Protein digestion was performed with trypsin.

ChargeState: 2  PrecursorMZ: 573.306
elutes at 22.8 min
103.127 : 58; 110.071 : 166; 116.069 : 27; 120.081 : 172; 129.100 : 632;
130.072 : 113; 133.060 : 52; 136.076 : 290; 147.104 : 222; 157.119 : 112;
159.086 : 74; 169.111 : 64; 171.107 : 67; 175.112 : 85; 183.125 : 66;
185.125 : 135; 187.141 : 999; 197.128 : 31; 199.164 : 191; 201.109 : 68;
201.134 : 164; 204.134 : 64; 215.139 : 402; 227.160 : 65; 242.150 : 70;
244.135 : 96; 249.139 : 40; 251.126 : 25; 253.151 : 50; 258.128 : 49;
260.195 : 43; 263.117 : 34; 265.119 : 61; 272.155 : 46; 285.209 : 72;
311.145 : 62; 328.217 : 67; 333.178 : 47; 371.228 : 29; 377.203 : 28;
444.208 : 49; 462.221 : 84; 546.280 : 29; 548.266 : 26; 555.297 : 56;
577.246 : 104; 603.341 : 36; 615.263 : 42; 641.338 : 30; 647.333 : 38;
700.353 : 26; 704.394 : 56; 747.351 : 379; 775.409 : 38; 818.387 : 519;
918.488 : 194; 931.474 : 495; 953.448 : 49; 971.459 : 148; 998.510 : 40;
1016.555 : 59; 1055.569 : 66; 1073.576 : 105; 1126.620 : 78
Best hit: TIIAGLDEEGK
Confidence: 0.99
Alternatives: -
Mods: none
Formula: C49H84N12O19
Calculated monoisotopic mass: 1144.5976 Da
Intensity explained: 41%
Cleavages seen: 7 of 10
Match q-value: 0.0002
Specificity: one end was not made by the enzyme
Order not fixed by the main ion series: T1-I2, G5-L6, G10-K11
Matched peaks: a2 = 187.141, b2-H2O = 197.128, y2 = 204.134, b2 = 215.139, internal IAG = 242.150, y3 = 333.178, y4-H2O = 444.208, y4 = 462.221, y5 = 577.246, y7 = 747.351, y8 = 818.387, y9 = 931.474